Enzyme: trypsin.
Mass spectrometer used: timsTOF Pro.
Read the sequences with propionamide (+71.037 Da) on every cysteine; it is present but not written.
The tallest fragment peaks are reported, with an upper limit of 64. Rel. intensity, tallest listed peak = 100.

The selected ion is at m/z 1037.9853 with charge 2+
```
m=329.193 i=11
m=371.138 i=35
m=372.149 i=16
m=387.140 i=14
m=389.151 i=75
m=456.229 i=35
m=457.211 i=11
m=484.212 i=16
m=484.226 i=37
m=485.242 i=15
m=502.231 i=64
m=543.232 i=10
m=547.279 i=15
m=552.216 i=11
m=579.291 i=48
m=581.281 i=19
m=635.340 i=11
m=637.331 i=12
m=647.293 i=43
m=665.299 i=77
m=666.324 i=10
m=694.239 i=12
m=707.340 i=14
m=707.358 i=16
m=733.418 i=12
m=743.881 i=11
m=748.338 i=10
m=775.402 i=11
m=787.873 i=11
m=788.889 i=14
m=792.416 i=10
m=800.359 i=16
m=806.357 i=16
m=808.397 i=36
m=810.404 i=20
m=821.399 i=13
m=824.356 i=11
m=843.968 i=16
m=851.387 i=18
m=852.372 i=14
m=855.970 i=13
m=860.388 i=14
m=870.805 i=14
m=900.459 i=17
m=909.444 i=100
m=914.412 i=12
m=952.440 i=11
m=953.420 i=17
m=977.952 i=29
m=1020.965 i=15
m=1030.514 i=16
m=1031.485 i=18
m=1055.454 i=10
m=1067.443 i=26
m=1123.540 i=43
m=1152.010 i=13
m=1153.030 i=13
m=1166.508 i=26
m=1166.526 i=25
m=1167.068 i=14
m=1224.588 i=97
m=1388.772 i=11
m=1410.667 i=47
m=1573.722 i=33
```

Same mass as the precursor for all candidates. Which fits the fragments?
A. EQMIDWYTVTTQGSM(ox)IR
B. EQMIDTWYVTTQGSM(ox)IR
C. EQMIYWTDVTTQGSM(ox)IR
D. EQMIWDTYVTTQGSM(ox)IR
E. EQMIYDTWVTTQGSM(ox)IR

C; EQMIYWTDVTTQGSM(ox)IR. Looking at matched b and y ions, we get 9 for A, 9 for B, 15 for C, 9 for D and 11 for E.

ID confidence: firm
Ion assignments:
579.291 → y5
707.358 → y6
808.397 → y7
909.444 → y8
1123.540 → y10
1224.588 → y11
1410.667 → y12
1573.722 → y13
389.151 → b3
502.231 → b4
665.299 → b5
851.387 → b6
952.440 → b7
1067.443 → b8
1166.526 → b9
371.138 → b3-H2O
484.226 → b4-H2O
647.293 → b5-H2O